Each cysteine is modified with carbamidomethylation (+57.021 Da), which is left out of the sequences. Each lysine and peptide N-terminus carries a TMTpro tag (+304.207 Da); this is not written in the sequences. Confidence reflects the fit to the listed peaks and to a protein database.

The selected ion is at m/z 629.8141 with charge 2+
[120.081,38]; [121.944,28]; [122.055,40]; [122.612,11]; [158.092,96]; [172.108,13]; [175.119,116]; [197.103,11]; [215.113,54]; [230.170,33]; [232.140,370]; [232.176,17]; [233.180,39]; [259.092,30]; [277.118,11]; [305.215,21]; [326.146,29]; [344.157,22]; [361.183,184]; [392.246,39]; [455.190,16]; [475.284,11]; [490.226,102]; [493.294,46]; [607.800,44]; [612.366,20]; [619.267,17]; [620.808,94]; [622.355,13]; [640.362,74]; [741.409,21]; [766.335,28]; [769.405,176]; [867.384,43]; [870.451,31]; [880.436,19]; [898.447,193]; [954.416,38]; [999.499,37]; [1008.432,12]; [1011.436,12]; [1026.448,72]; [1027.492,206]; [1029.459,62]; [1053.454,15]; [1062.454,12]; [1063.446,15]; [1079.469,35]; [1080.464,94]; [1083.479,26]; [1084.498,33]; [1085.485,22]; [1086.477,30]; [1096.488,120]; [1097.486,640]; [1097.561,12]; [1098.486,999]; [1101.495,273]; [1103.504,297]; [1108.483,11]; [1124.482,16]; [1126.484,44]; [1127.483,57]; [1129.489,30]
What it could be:
- STFEEEGR (confident)
Modified residues: only the fixed ones; Monoisotopic mass: 1257.6162 Da; Mass error: -2.0 ppm; Share of listed intensity explained: 39%; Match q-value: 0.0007; Protein: Rab3 GTPase-activating protein catalytic subunit (Rab3gap1, Q80UJ7); Position in protein: 348-355; Taxon: Mus musculus
Labelled peaks:
[120.081,38] imm. F; [121.944,28] unknown; [122.055,40] unknown; [122.612,11] unknown; [158.092,96] y1-NH3; [172.108,13] unknown; [175.119,116] y1; [197.103,11] unknown; [215.113,54] y2-NH3; [230.170,33] unknown; [232.140,370] y2; [232.176,17] unknown; [233.180,39] unknown; [259.092,30] unknown; [277.118,11] unknown; [305.215,21] intact tag; [326.146,29] unknown; [344.157,22] y3-NH3; [361.183,184] y3; [392.246,39] b1; [455.190,16] unknown; [475.284,11] b2-H2O; [490.226,102] y4; [493.294,46] b2; [607.800,44] unknown; [612.366,20] a3; [619.267,17] y5; [620.808,94] p-H2O++; [622.355,13] b3-H2O; [640.362,74] b3; [741.409,21] a4; [766.335,28] y6; [769.405,176] b4; [867.384,43] y7; [870.451,31] a5; [880.436,19] b5-H2O; [898.447,193] b5; [954.416,38] unknown; [999.499,37] a6; [1008.432,12] unknown; [1011.436,12] unknown; [1026.448,72] unknown; [1027.492,206] b6; [1029.459,62] unknown; [1053.454,15] unknown; [1062.454,12] unknown; [1063.446,15] unknown; [1079.469,35] unknown; [1080.464,94] unknown; [1083.479,26] unknown; [1084.498,33] unknown; [1085.485,22] unknown; [1086.477,30] unknown; [1096.488,120] unknown; [1097.486,640] unknown; [1097.561,12] unknown; [1098.486,999] unknown; [1101.495,273] unknown; [1103.504,297] unknown; [1108.483,11] unknown; [1124.482,16] unknown; [1126.484,44] unknown; [1127.483,57] unknown; [1129.489,30] unknown

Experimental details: The sample was prepared from Mus musculus. Streptavidin bead enrichment of biotinylated proteins, on-bead trypsin digestion, TMTpro labelling, pooling, high-pH reversed-phase fractionation (6 or 12 fractions); nanoLC on Accucore C18 with FAIMS on Orbitrap Exploris 480 or Ascend, HCD MS2. Sample conditions: extract: streptavidin-enriched biotinylated proteins; fraction: fraction 1. Digestion of the proteins employed trypsin. Frag. method: HCD.